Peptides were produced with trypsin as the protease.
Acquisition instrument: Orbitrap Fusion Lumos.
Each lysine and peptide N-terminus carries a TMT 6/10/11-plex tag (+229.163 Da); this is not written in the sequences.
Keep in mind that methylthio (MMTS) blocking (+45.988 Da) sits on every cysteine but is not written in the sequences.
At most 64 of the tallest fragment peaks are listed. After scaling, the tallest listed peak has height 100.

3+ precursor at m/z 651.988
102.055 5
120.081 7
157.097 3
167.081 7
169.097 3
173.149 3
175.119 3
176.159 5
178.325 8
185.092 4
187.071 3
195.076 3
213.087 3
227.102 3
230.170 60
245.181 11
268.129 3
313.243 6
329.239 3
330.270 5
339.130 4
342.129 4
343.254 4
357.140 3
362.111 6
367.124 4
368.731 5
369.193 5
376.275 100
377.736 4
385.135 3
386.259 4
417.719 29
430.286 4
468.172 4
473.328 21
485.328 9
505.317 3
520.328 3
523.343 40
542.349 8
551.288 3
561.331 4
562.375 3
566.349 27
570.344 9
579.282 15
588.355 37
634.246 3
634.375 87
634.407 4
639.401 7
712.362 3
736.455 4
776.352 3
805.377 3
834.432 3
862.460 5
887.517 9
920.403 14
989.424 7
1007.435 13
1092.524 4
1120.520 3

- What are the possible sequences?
  1. LSCPEDSLPPS[Phospho]PK: 99%

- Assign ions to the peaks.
    376.275 y1
  473.328 y2
  369.193 y4²⁺
  834.432 y5
  417.719 y5²⁺
  343.254 b1
  430.286 b2
  579.282 b3
  805.377 b5
  920.403 b6
  1007.435 b7
  1120.520 b8
  542.349 y3-H3PO4
  639.401 y4-H3PO4
  736.455 y5-H3PO4
  368.731 y5-H3PO4²⁺
  989.424 b7-H2O
  551.288 a3
  1092.524 a8
  342.129 internal-PED
  362.111 internal-PPS[Phospho]
  102.055 imm. E
  230.170 whole tag

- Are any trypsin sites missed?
  No.

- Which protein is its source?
  Transforming, acidic coiled-coil containing protein 2 (Tacc2, E9Q8T1), residues 775 to 787.

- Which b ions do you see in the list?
  b1, b2, b3, b5, b6, b7 and b8.